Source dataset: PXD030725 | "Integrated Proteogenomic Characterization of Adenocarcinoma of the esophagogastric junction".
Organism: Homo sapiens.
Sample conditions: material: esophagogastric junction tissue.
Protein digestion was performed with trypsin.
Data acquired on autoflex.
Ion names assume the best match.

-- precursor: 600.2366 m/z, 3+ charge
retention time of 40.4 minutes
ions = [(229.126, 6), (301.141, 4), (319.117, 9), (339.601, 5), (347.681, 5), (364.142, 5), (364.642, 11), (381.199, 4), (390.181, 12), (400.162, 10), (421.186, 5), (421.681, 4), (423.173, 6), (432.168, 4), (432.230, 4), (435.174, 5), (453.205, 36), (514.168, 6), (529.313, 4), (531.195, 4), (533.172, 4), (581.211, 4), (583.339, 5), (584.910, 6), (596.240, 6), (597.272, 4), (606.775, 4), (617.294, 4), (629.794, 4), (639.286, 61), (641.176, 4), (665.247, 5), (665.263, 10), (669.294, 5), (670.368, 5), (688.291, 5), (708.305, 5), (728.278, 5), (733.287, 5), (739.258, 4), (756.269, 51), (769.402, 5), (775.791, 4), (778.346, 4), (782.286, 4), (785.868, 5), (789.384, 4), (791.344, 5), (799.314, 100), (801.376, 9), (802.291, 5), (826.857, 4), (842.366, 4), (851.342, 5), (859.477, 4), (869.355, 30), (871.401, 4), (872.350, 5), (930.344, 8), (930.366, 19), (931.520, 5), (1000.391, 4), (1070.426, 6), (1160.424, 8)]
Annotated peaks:
ion	m/z
y3 +YDR	453.205
y4 +W	639.286
y5 +C(cam)	799.314
y5^2	400.162
y6 +M	930.366
b5	596.240
b6 +C(cam)	756.269
b7 +L	869.355
b7^2	435.174
b8 +M	1000.391
b9 +C(cam)	1160.424
y5-NH3	782.286
b7-H2O	851.342
b10-NH3^2	665.247
a6	728.278
int(HSEC(cam))	514.168
Potential peptides: {"NQHSEC(cam)LMC(cam)WYDR": "99%"}
PTMs: carbamidomethylation on C6 and carbamidomethylation on C9
Elemental formula: C74H107N23O24S3
Calculated monoisotopic mass: 1797.7021 Da
Error: -7.9 ppm
Backbone bonds with an ion: 6 of 12
Source protein: 5'-3' exoribonuclease 1 (XRN1, Q8IZH2)
Location: 593-605
Species: Homo sapiens
Neutral mass: 1797.688 Da
Order not fixed by the main ion series: N1-E5, Y11-R13